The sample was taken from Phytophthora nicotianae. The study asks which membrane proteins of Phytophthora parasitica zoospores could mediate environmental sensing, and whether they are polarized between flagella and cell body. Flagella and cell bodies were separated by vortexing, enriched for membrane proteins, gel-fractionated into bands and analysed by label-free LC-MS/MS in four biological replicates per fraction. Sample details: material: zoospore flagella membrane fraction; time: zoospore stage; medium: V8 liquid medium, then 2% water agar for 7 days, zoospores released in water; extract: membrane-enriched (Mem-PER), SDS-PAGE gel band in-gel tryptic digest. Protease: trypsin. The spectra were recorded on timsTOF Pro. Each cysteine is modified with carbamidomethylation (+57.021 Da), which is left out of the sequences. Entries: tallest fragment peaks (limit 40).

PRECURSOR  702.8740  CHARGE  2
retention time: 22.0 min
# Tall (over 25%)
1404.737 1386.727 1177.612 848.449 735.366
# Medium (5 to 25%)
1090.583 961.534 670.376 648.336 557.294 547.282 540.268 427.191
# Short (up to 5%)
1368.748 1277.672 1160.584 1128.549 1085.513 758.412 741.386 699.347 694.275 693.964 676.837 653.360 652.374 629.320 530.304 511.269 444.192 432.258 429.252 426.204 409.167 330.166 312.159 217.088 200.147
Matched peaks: 432.258 [y4], 547.282 [y5 +D], 648.336 [y6 +T], 735.366 [y7 +S], 848.449 [y8 +I], 961.534 [y9 +L], 1090.583 [y10 +E], 1177.612 [y11 +S], 557.294 [b5], 670.376 [b6 +I], 1160.584 [y11-NH3], 426.204 [b4-H2O], 540.268 [b5-NH3], 652.374 [b6-H2O], 653.360 [b6-NH3], 1404.737 [precursor], 312.159 [int SEL-H2O], 330.166 [int SEL]
Top hit: QVSELISTDSAVR
Estimated probability: 99%
Could also be: none close
PTMs: none
Monoisotopic mass: 1403.7256 Da
Matched intensity: 68%
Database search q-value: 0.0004
Measured neutral mass: 1403.733 Da
Residues the ladder does not order: Q1-V2, S10-R13